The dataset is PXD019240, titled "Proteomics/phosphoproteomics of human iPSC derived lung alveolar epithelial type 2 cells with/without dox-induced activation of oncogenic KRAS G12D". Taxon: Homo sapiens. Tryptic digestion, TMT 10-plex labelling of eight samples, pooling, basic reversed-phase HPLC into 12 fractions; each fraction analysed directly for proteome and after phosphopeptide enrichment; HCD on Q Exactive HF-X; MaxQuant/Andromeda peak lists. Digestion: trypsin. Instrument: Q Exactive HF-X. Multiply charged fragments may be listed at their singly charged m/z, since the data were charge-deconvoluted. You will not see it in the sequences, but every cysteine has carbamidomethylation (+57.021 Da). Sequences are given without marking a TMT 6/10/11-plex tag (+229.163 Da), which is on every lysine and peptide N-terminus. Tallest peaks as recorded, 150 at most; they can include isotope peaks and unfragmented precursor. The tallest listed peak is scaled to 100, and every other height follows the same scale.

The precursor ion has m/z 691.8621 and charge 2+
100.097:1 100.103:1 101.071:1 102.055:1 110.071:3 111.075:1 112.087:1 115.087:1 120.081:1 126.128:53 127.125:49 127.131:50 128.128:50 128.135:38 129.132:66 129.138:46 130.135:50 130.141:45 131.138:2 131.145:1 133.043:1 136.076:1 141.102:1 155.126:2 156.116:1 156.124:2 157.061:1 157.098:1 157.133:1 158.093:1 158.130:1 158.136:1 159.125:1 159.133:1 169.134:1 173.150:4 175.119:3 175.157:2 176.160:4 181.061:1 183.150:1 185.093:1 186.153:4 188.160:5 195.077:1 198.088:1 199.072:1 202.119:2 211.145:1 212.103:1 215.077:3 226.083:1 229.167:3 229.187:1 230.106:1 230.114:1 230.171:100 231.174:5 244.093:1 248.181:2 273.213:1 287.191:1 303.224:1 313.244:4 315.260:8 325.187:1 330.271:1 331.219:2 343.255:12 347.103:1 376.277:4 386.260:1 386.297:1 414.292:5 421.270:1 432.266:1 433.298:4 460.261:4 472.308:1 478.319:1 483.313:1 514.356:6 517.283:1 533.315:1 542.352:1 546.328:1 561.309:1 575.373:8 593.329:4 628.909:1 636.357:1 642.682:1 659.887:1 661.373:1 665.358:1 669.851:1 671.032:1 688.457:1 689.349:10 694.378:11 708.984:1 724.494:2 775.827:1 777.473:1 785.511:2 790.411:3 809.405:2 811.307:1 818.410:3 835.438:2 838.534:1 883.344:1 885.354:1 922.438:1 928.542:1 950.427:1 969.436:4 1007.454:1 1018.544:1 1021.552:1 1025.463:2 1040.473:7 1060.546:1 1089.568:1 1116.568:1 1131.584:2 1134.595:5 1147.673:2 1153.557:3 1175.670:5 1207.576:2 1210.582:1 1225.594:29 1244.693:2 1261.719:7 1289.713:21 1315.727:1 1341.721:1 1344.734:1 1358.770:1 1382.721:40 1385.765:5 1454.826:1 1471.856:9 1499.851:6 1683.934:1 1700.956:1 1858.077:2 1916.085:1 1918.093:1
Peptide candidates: {"LACDTCGK": "99%"}
Modified residues: only the fixed ones
Chemical formula: C51[13C]8H101N13[15N]2O18S2
Mass error: -0.2 ppm
Backbone bonds with an ion: 7 of 7
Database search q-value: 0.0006
From protein: Ras-responsive element-binding protein 1 (RREB1, Q92766)
Location: 1393-1400
Taxon: Homo sapiens
Ion assignments:
y1: 376.28
y2: 433.30
y3: 593.33
y4: 694.38
y5: 809.41
y6: 969.44
y7: 1040.47
b1: 343.26
b2: 414.29
b4: 689.35
b6: 950.43
b7: 1007.45
a1: 315.26
a2: 386.30
a3: 546.33
a6: 922.44
prec: 1382.72
imm C(cam): 133.04
whole tag: 230.17
reporter ion: 126.13
reporter ion: 127.13
reporter ion: 127.13
reporter ion: 128.13
reporter ion: 128.14
reporter ion: 129.13
reporter ion: 129.14
reporter ion: 130.14
reporter ion: 130.14
reporter ion: 131.14
reporter ion: 131.15
whole tag M+1: 231.17